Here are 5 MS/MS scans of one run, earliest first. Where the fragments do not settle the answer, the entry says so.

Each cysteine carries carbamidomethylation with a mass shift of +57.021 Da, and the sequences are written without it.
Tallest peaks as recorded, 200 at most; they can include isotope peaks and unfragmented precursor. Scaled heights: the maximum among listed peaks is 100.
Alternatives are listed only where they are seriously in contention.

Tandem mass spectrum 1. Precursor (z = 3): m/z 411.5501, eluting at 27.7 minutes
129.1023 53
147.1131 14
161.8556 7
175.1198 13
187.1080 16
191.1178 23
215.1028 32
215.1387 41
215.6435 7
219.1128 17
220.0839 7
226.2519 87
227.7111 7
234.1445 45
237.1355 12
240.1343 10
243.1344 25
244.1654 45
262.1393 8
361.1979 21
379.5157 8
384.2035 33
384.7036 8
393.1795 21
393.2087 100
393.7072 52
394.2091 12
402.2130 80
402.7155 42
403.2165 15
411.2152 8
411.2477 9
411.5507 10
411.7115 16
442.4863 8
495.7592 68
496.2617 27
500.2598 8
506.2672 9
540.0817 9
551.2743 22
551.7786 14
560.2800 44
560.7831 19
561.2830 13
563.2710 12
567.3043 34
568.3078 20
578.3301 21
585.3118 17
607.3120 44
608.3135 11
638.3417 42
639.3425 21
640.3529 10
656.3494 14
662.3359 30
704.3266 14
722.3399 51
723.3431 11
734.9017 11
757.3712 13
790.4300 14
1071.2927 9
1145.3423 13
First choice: LEAEKVDVDSK
Estimated probability: 0.99
Modified residues: none
Chemical formula: C52H89N13O21
Monoisotopic mass: 1231.6296 Da
Explained intensity: 43%
Peak labels: 129.1023 y1-H2O, 147.1131 y1, 215.1387 a2, 234.1445 y2, 243.1344 b2, 384.2035 b7-H2O^2+, 384.7036 b7-H2O^2+ isotope, 393.2087 b7^2+, 393.7072 b7^2+ isotope, 394.2091 b7^2+ 2nd isotope, 411.5507 precursor^3+, 495.7592 y9^2+, 496.2617 y9^2+ isotope, 500.2598 b9^2+, 551.2743 y10-H2O^2+, 551.7786 y10-H2O^2+ isotope, 560.2800 y10^2+, 560.7831 y10^2+ isotope, 561.2830 y10^2+ 2nd isotope, 563.2710 y5, 662.3359 y6, 790.4300 y7

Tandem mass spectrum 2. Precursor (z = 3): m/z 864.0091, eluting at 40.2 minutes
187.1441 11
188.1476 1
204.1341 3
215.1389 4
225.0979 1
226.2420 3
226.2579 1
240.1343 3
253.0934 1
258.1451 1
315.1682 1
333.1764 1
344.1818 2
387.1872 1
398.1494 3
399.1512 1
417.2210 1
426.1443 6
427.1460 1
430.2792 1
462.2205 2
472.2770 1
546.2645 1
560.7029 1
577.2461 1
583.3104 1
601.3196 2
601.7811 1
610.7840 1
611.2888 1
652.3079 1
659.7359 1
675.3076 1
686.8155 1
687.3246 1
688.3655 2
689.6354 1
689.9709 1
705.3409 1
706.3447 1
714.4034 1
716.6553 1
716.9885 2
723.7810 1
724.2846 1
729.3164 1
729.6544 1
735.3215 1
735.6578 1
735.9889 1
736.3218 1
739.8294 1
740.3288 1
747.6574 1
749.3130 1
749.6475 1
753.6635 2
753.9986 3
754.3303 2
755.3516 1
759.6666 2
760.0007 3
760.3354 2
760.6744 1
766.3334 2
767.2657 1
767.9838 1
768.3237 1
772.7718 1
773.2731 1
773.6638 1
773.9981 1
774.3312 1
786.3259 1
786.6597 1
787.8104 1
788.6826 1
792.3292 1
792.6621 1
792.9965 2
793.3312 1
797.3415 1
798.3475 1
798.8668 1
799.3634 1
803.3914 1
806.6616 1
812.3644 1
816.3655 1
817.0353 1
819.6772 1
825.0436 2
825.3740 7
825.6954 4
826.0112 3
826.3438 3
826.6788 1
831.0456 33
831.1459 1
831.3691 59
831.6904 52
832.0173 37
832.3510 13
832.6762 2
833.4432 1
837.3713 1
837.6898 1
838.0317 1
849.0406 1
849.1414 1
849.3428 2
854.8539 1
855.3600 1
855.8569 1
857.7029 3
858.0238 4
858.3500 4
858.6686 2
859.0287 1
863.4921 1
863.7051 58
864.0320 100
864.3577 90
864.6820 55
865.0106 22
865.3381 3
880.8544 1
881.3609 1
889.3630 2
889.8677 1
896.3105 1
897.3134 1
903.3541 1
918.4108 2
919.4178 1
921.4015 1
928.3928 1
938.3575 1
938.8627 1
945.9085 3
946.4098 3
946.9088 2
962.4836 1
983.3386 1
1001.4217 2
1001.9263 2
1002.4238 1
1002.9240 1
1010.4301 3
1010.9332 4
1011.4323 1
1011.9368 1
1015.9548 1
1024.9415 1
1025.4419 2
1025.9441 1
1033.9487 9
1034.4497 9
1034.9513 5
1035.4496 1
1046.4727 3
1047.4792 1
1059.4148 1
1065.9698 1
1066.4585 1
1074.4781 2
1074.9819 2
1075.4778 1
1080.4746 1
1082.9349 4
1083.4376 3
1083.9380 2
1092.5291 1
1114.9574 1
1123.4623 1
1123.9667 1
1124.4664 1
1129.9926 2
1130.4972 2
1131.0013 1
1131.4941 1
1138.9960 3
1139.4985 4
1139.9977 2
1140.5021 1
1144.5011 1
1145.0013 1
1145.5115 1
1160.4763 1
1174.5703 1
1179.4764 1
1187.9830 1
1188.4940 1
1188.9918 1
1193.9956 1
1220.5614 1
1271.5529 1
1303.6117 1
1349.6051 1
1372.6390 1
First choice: (ac)-MDHPEDESHS(ph)EKQDDEEALAR
Estimated probability: 0.90
Modified residues: acetylation on the N-terminus and phosphorylation on S10
Chemical formula: C100H153N30O47PS
Monoisotopic mass: 2588.9963 Da
Explained intensity: 9%
Peak labels: 253.0934 b4-H2O^2+, 398.1494 a3, 399.1512 a3 isotope, 426.1443 b3, 427.1460 b3 isotope, 430.2792 y4, 560.7029 b9^2+, 652.3079 y11^2+, 659.7359 b11-H3PO4^2+, 686.8155 y12-H3PO4^2+, 688.3655 y6, 723.7810 b12-H3PO4^2+, 724.2846 b12-H3PO4^2+ isotope, 755.3516 y13-H3PO4^2+, 767.2657 b6, 767.9838 y19^3+, 768.3237 y19^3+ isotope, 772.7718 b12^2+, 773.2731 b12^2+ isotope, 787.8104 b13-H3PO4^2+, 798.8668 y14-H3PO4^2+, 799.3634 y14-H3PO4^2+ isotope, 803.3914 y7, 896.3105 b7, 897.3134 b7 isotope, 918.4108 y8, 919.4178 y8 isotope, 983.3386 b8, 1033.9487 y18-H3PO4^2+, 1034.4497 y18-H3PO4^2+ isotope, 1034.9513 y18-H3PO4^2+ 2nd isotope, 1035.4496 y18-H3PO4^2+ 3rd isotope, 1046.4727 y9, 1047.4792 y9 isotope, 1082.9349 y18^2+, 1083.4376 y18^2+ isotope, 1083.9380 y18^2+ 2nd isotope, 1174.5703 y10, 1303.6117 y11, 1372.6390 y12-H3PO4

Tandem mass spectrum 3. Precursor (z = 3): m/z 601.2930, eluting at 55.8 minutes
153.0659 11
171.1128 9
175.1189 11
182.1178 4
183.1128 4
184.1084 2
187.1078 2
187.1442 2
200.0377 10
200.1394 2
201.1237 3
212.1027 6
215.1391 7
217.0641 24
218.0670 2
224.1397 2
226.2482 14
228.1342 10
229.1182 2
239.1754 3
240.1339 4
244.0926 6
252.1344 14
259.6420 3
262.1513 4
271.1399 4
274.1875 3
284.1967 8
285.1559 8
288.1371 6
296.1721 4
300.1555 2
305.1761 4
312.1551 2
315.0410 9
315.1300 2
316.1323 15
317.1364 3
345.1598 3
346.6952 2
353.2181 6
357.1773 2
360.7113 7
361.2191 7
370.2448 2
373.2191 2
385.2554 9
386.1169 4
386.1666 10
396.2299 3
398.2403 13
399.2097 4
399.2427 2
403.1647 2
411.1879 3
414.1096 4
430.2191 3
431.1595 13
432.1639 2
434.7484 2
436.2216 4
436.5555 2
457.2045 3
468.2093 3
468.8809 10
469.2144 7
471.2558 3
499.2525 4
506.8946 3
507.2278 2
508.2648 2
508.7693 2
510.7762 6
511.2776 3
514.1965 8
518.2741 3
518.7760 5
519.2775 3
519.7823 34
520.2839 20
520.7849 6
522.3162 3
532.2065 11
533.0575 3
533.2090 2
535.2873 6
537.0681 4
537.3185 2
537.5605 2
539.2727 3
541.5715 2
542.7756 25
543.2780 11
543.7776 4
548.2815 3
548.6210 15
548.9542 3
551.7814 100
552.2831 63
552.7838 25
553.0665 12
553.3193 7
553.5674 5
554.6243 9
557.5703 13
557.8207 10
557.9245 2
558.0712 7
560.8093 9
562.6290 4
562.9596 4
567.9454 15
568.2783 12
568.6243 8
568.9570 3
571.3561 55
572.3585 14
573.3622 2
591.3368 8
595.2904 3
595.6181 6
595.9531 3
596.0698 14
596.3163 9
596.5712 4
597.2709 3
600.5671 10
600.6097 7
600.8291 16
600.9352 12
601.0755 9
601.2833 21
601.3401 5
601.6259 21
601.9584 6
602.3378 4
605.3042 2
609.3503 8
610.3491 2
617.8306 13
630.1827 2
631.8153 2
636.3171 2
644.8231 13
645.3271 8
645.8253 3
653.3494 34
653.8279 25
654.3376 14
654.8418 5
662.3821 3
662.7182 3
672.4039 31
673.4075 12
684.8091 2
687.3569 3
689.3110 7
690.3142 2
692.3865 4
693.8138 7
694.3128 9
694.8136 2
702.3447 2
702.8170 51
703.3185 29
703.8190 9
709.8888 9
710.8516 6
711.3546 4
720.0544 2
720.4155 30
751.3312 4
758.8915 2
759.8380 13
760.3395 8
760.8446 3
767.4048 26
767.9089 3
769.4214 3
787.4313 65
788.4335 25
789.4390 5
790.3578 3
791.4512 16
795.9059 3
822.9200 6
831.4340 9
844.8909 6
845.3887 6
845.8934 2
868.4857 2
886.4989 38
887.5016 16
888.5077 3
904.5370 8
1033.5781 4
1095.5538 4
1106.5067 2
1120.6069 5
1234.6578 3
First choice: LGLNPNSGTGTT(ph)PLHSR
Estimated probability: 0.55
Runners-up: LGLNPNS(ph)GTGTTPLHSR (prob. 0.25); LGLNPNSGT(ph)GTTPLHSR (prob. 0.15); LGLNPNSGTGT(ph)TPLHSR (prob. 0.05)
Same sequence; the site is what is uncertain.
Peak labels (top candidate): 171.1128 b2, 175.1189 y1, 262.1513 y2, 284.1967 b3, 285.1559 int GLN, 296.1721 y5-H2O^2+, 305.1761 y5^2+, 346.6952 y6-H3PO4^2+, 370.2448 a4, 398.2403 b4, 399.2097 y3, 399.2427 b4 isotope, 457.2045 int PNSGT, 506.8946 y14^3+, 507.2278 y14^3+ isotope, 548.2815 y11-H3PO4^2+, 591.3368 y5-H2O, 595.2904 precursor-H2O^3+, 595.6181 precursor-NH3^3+, 595.9531 precursor-NH3^3+ isotope, 597.2709 y11^2+, 605.3042 y12-H3PO4^2+, 609.3503 y5, 610.3491 y5 isotope, 653.8279 y13-H3PO4^2+, 692.3865 y6-H3PO4, 693.8138 y13-H2O^2+, 694.3128 y13-H2O^2+ isotope, 694.8136 y13-H2O^2+ 2nd isotope, 702.8170 y13^2+, 703.3185 y13^2+ isotope, 703.8190 y13^2+ 2nd isotope, 710.8516 y14-H3PO4^2+, 711.3546 y14-H3PO4^2+ isotope, 751.3312 y14-NH3^2+, 759.8380 y14^2+, 760.3395 y14^2+ isotope, 760.8446 y14^2+ 2nd isotope, 790.3578 y6, 795.9059 y16-H3PO4^2+, 844.8909 y16^2+, 845.3887 y16^2+ isotope, 845.8934 y16^2+ 2nd isotope, 1106.5067 y10
Further peaks fit a co-eluting peptide: AAQDIANSELAPTHPIR, 3+, precursor 601.98. Ions: 271.1399 b3, 385.2554 y3, 386.1666 b4, 499.2525 b5, 522.3162 y4, 720.4155 y6, 791.4512 y7, 904.5370 y8, 1033.5781 y9, 1120.6069 y10, 1234.6578 y11

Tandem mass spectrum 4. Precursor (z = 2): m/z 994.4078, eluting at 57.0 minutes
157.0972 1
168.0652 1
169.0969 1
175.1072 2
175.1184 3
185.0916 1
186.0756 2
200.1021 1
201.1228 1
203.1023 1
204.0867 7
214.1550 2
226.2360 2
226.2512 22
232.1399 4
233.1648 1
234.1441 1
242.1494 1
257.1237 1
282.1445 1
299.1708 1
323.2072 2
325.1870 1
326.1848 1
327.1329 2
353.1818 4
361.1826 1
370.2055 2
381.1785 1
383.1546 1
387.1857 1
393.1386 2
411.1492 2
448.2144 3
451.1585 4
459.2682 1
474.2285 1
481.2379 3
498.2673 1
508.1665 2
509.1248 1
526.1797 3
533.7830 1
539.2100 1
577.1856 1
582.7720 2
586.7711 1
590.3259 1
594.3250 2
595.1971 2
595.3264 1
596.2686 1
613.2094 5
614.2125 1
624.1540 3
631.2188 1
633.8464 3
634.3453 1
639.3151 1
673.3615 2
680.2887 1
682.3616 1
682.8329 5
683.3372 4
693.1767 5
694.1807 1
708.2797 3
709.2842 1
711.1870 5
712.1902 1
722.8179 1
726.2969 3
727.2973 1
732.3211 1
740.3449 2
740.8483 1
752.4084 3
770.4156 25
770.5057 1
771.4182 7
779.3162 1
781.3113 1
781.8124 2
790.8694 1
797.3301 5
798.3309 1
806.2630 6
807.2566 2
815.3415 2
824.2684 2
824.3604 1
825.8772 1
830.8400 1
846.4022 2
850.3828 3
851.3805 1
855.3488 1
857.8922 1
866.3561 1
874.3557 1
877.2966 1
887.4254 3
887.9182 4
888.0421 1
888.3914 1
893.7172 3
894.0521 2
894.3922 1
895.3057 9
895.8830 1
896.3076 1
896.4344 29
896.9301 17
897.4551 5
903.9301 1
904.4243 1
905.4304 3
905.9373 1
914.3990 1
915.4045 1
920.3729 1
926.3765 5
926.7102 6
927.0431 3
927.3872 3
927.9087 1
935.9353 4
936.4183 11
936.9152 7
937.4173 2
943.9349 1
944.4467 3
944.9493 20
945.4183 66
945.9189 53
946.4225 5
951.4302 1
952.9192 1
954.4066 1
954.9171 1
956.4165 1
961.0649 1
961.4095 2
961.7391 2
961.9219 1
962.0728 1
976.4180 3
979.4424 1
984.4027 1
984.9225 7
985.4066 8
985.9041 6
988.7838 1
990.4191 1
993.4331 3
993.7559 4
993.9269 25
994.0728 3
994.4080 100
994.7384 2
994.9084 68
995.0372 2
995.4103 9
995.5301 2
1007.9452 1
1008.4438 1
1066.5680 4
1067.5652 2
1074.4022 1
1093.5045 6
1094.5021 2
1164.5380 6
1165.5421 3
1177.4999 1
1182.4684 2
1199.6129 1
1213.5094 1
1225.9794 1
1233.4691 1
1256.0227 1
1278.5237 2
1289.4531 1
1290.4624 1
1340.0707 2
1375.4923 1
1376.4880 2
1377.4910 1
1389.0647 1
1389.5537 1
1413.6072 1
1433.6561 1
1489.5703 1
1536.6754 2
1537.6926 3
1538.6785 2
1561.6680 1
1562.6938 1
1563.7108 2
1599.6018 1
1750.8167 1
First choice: (pyro)-QES(ph)TDSLAVGS(ph)PPKSEGR
Estimated probability: 0.50
Runners-up: (pyro)-QEST(ph)DSLAVGS(ph)PPKSEGR (prob. 0.45)
Same sequence; the site is what is uncertain.
Species: Arabidopsis thaliana
Peak labels (top candidate): 157.0972 int VG, 175.1184 y1, 201.1228 int SL, 232.1399 y2, 323.2072 int PPK, 361.1826 y3, 387.1857 int DSLA, 411.1492 b4-H3PO4, 448.2144 y4, 498.2673 y10-H3PO4^2+, 509.1248 b4, 526.1797 b5-H3PO4, 533.7830 y11-H3PO4^2+, 582.7720 y11^2+, 590.3259 y12-H3PO4^2+, 613.2094 b6-H3PO4, 614.2125 b6-H3PO4 isotope, 624.1540 b5, 633.8464 y13-H3PO4^2+, 634.3453 y13-H3PO4^2+ isotope, 639.3151 y12^2+, 673.3615 y6, 682.8329 y13^2+, 683.3372 y13^2+ isotope, 693.1767 b6-H2O, 694.1807 b6-H2O isotope, 711.1870 b6, 712.1902 b6 isotope, 726.2969 b7-H3PO4, 727.2973 b7-H3PO4 isotope, 740.3449 y14^2+, 740.8483 y14^2+ isotope, 752.4084 y7-H2O, 770.4156 y7, 771.4182 y7 isotope, 790.8694 y15^2+, 797.3301 b8-H3PO4, 798.3309 b8-H3PO4 isotope, 806.2630 b7-H2O, 824.2684 b7, 877.2966 b8-H2O, 895.3057 b8, 896.3076 b8 isotope, 945.4183 precursor-H3PO4^2+, 945.9189 precursor-H3PO4^2+ isotope, 946.4225 precursor-H3PO4^2+ 2nd isotope, 976.4180 y9-H2O, 985.4066 precursor-H2O^2+, 985.9041 precursor-H2O^2+ isotope, 994.4080 precursor^2+, 994.9084 precursor^2+ isotope, 995.4103 precursor^2+ 2nd isotope, 1066.5680 y11-H3PO4, 1067.5652 y11-H3PO4 isotope, 1093.5045 y10, 1094.5021 y10 isotope, 1164.5380 y11, 1165.5421 y11 isotope, 1563.7108 y15-NH3

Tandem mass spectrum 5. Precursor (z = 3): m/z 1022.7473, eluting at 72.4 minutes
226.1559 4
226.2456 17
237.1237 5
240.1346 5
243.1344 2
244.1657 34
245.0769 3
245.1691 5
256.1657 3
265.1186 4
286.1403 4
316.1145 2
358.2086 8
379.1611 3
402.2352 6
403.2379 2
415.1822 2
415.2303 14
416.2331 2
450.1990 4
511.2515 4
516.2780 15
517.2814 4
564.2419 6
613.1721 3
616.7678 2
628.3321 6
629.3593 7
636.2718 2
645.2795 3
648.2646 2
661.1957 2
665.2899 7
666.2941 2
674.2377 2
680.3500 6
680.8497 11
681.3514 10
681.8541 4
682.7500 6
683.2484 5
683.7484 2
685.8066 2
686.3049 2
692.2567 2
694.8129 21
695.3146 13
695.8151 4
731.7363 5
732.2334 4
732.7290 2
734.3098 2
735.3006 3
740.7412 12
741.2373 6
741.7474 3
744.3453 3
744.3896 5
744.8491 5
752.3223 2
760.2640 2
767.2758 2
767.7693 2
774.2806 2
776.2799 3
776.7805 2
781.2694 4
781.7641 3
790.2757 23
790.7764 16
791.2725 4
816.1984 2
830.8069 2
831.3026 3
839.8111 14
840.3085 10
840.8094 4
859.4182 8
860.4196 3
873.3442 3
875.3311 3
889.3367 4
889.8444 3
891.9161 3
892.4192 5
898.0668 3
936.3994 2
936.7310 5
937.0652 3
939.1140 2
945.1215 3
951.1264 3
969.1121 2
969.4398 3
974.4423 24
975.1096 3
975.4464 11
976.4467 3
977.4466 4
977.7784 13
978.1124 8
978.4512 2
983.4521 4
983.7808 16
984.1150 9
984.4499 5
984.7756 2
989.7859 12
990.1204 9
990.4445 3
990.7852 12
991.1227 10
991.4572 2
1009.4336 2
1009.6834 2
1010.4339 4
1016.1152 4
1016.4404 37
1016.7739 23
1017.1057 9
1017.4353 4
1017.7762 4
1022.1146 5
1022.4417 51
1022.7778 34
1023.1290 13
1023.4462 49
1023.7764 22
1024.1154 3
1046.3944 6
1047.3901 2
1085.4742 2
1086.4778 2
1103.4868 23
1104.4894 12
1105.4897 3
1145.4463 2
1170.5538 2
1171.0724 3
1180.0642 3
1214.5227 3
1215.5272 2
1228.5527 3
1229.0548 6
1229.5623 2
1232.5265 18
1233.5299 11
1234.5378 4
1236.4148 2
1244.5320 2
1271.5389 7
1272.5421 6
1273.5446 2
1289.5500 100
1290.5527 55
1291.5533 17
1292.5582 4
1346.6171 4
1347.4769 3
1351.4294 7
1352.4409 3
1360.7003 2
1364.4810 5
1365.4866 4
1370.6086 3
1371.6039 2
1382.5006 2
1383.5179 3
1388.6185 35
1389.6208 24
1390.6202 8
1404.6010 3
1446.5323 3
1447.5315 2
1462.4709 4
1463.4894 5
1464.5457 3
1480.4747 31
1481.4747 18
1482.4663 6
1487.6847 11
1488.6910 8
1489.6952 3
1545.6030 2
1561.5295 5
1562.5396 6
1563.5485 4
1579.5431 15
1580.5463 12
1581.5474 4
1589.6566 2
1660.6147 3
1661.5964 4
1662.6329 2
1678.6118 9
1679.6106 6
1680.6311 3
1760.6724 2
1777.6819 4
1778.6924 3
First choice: TYNANTSSS(ph)DDDEVVVGEEDDDLTGNPK
Estimated probability: 0.35
Runners-up: TYNANTSS(ph)SDDDEVVVGEEDDDLTGNPK (prob. 0.35); TYNANTS(ph)SSDDDEVVVGEEDDDLTGNPK (prob. 0.30)
Same sequence; the site is what is uncertain.
Peak labels (top candidate): 226.1559 y2-H2O, 237.1237 a2, 244.1657 y2, 245.0769 int DE, 245.1691 y2 isotope, 256.1657 int VVG, 265.1186 b2, 286.1403 int VGE, 316.1145 int GEE, 358.2086 y3, 379.1611 b3, 415.1822 int VGEE, 415.2303 y4, 416.2331 y4 isotope, 450.1990 b4, 516.2780 y5, 517.2814 y5 isotope, 564.2419 b5, 616.7678 y11^2+, 629.3593 y6, 636.2718 y12-H2O^2+, 645.2795 y12^2+, 648.2646 b6-NH3, 665.2899 b6, 666.2941 b6 isotope, 685.8066 y13-H2O^2+, 686.3049 y13-H2O^2+ isotope, 694.8129 y13^2+, 695.3146 y13^2+ isotope, 695.8151 y13^2+ 2nd isotope, 734.3098 b7-H2O, 735.3006 b7-NH3, 744.3453 y14^2+, 744.3896 y7, 752.3223 b7, 859.4182 y8, 860.4196 y8 isotope, 974.4423 y9, 975.4464 y9 isotope, 976.4467 y9 2nd isotope, 1085.4742 y10-H2O, 1086.4778 y10-H2O isotope, 1103.4868 y10, 1104.4894 y10 isotope, 1105.4897 y10 2nd isotope, 1214.5227 y11-H2O, 1215.5272 y11-H2O isotope, 1232.5265 y11, 1233.5299 y11 isotope, 1234.5378 y11 2nd isotope, 1236.4148 b11, 1271.5389 y12-H2O, 1272.5421 y12-H2O isotope, 1273.5446 y12-H2O 2nd isotope, 1289.5500 y12, 1290.5527 y12 isotope, 1291.5533 y12 2nd isotope, 1292.5582 y12 3rd isotope, 1351.4294 b12, 1352.4409 b12 isotope, 1370.6086 y13-H2O, 1371.6039 y13-H2O isotope, 1382.5006 b13-H3PO4, 1388.6185 y13, 1389.6208 y13 isotope, 1390.6202 y13 2nd isotope, 1462.4709 b13-H2O, 1480.4747 b13, 1481.4747 b13 isotope, 1482.4663 b13 2nd isotope, 1487.6847 y14, 1488.6910 y14 isotope, 1489.6952 y14 2nd isotope, 1561.5295 b14-H2O, 1562.5396 b14-H2O isotope, 1563.5485 b14-H2O 2nd isotope, 1579.5431 b14, 1580.5463 b14 isotope, 1581.5474 b14 2nd isotope, 1660.6147 b15-H2O, 1661.5964 b15-NH3, 1678.6118 b15, 1679.6106 b15 isotope, 1777.6819 b16, 1778.6924 b16 isotope

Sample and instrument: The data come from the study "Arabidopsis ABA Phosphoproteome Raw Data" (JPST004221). Species: Arabidopsis thaliana. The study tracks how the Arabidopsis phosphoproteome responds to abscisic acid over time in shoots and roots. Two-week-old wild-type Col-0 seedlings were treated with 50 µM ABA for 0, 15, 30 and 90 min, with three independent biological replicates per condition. Sample details: strain: Col-0; genotype: wild type; material: root; treatment: abscisic acid (ABA); dose: 50 µM; time: 0 min; extract: phosphopeptide enrichment (HAMMOC). enzyme=trypsin. Mass spectrometer Q Exactive, fragmentation HCD.